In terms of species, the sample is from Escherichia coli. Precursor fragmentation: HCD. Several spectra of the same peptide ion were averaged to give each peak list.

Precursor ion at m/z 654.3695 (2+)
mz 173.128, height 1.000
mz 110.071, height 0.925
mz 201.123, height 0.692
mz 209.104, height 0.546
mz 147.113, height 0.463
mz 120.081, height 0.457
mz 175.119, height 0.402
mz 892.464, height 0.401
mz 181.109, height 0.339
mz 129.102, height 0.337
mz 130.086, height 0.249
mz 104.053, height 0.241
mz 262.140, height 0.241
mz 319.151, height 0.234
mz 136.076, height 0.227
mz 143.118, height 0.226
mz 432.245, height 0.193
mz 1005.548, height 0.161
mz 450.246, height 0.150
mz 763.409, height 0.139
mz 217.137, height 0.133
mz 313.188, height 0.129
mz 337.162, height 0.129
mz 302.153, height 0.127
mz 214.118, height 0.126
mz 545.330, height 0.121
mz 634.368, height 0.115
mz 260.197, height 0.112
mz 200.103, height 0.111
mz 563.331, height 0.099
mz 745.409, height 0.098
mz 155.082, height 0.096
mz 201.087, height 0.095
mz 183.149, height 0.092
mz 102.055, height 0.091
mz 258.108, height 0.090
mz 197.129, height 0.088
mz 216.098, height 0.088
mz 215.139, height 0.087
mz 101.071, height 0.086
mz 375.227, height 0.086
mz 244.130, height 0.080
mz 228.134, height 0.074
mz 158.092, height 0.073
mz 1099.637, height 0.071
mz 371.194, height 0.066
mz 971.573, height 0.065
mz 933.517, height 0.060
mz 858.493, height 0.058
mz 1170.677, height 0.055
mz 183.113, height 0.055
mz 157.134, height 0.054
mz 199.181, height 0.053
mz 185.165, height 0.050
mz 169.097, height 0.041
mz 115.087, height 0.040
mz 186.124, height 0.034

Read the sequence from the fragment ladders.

The precursor sits at m/z 654.3695 with charge 2+, so the neutral mass is 1306.724 Da.

y ladder, read from the C-terminal end, beginning with water plus a proton (19.018):
y1 147.113: +128.095 = K
y2 262.140: +115.027 = D
y3 375.227: +113.087 = L/I
y4 432.245: +57.018 = G
y5 545.330: +113.085 = L/I
y7 745.409: +200.079 = a mass that would fit A + E, or C + P
y8 858.493: +113.084 = L/I
y9 971.573: +113.080 = L/I
y10 1099.637: +128.064 = Q
y11 1170.677: +71.040 = A
Last y -> MH+ (whole peptide): 137.05 = H

b ions: N-terminus first, starting mass one proton (1.007):
b2 209.104: +208.097 = a mass that would fit A + H
b3 337.162: +128.058 = Q
b4 450.246: +113.084 = L/I
b5 563.331: +113.085 = L/I
b6 634.368: +71.037 = A
b7 763.409: +129.041 = E
b9 933.517: +170.108 = a mass that would fit A + V, or G + L/I
How far from the last b ion to MH+ minus water? 356.20 = a gap that this step does not resolve

Peptide match HAQLLAELGLDK; calc. mass 1306.725 Da. Caveat: nothing in these steps tells L from I.

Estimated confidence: 0.99
Interpreted peaks: 147.113 y1 +K, 262.140 y2 +D, 375.227 y3 +L, 432.245 y4 +G, 545.330 y5 +L, 745.409 y7 +AE, 858.493 y8 +L, 971.573 y9 +L, 1099.637 y10 +Q, 1170.677 y11 +A, 209.104 b2 +HA, 337.162 b3 +Q, 450.246 b4 +L, 563.331 b5 +L, 634.368 b6 +A, 763.409 b7 +E, 933.517 b9 +LG, 129.102 y1-H2O, 130.086 y1-NH3, 244.130 y2-H2O, 319.151 b3-H2O, 181.109 a2, 200.103 int AQ, 201.087 int AE, 313.188 int AQL, 371.194 int AELG, 101.071 immonium Q, 102.055 immonium E, 110.071 immonium H